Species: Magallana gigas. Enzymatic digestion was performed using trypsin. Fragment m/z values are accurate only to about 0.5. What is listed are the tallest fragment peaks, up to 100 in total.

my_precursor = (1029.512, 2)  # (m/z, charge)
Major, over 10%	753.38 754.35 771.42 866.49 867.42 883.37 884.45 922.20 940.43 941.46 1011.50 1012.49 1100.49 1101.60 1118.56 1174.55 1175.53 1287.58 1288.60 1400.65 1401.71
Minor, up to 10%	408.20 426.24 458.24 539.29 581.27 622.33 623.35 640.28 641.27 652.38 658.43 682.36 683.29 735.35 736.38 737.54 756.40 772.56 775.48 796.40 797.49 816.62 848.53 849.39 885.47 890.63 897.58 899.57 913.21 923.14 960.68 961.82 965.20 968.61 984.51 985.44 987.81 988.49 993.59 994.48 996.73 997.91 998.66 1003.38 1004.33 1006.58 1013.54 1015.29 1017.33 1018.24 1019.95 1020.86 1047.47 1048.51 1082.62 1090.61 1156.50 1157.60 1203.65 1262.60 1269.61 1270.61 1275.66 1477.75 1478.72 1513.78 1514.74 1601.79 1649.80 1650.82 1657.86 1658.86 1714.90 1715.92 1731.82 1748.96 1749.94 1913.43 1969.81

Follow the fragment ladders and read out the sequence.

Since the precursor at m/z 1029.512 has charge 2+, its neutral mass is 2057.009 Da.

The y ladder begins at 19.018 (water plus a proton) and is read from the C-terminus:
y 581.27: +562.25 = a stretch that the mass alone does not identify
y 682.36: +101.09 = T
y 796.40: +114.04 = N
y 883.37: +86.97 = S
y 940.43: +57.06 = G
y 1011.50: +71.07 = A
y 1174.55: +163.05 = Y
y 1287.58: +113.03 = L/I
y 1400.65: +113.07 = L/I
y 1513.78: +113.13 = L/I
y 1657.86: +144.08 = possibly G + S (order not shown)
y 1714.90: +57.04 = G
Going from the last y ion to the whole peptide (MH+): 343.12 = a stretch that the mass alone does not identify

Starting from a proton (1.007), the b series reads from the N-terminus:
b 458.24: +457.23 = a stretch that the mass alone does not identify
b 658.43: +200.19 = possibly A + E, or C + P, or L/I + S, or T + V (order not shown)
b 771.42: +112.99 = L/I
b 884.45: +113.03 = L/I
b 1047.47: +163.02 = Y
b 1118.56: +71.09 = A
b 1262.60: +144.04 = possibly G + S (order not shown)
b 1477.75: +215.15 = possibly K/Q + S, or N + T (order not shown)
b 1649.80: +172.05 = possibly A + T, or D + G (order not shown)
b 1748.96: +99.16 = V
Gap between the last b ion and the whole peptide (MH+, less water): 291.05 = possibly K/Q + Y (order not shown)

Joining the ladders at b 458.24 and y 1657.86: 57.08 = G
Joining the ladders at b 458.24 and y 1513.78: 87.00 = S

What the steps support is {343.12}GGSLLLYAGSNT{172.05}V{291.05}; they leave the rest open. Each L may be isoleucine.

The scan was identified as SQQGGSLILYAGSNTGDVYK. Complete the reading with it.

- SQQ: calculated 343.149, observed 343.12
- GD: calculated 172.048, observed 172.05
- YK: calculated 291.158, observed 291.05
Calculated mass 2057.007 Da; observed 2057.009 Da.

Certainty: confident, 99%
Explained peaks: 581.27 y5 | 682.36 y6 | 796.40 y7 | 883.37 y8 | 940.43 y9 | 1011.50 y10 | 1174.55 y11 | 1287.58 y12 | 1400.65 y13 | 1513.78 y14 | 1657.86 y16 | 1714.90 y17 | 922.20 y18^2+ | 458.24 b5 | 658.43 b7 | 771.42 b8 | 884.45 b9 | 1047.47 b10 | 1118.56 b11 | 1262.60 b13 | 1477.75 b15 | 1649.80 b17 | 1748.96 b18 | 1156.50 y11-H2O | 1269.61 y12-H2O | 1270.61 y12-NH3 | 640.28 b7-H2O | 753.38 b8-H2O | 866.49 b9-H2O | 1100.49 b11-H2O | 1157.60 b12-H2O | 1731.82 b18-NH3 | 1090.61 a11 | 849.39 y17-H2O^2+ or y17-NH3^2+ | 772.56 b8 isotope | 797.49 y7 isotope | 885.47 b9 isotope | 941.46 y9 isotope | 1012.49 y10 isotope | 1048.51 b10 isotope | 1101.60 b11-H2O isotope | 1288.60 y12 isotope | 1401.71 y13 isotope | 1514.74 y14 isotope | 1650.82 b17 isotope | 1658.86 y16 isotope | 1715.92 y17 isotope | 1749.94 b18 isotope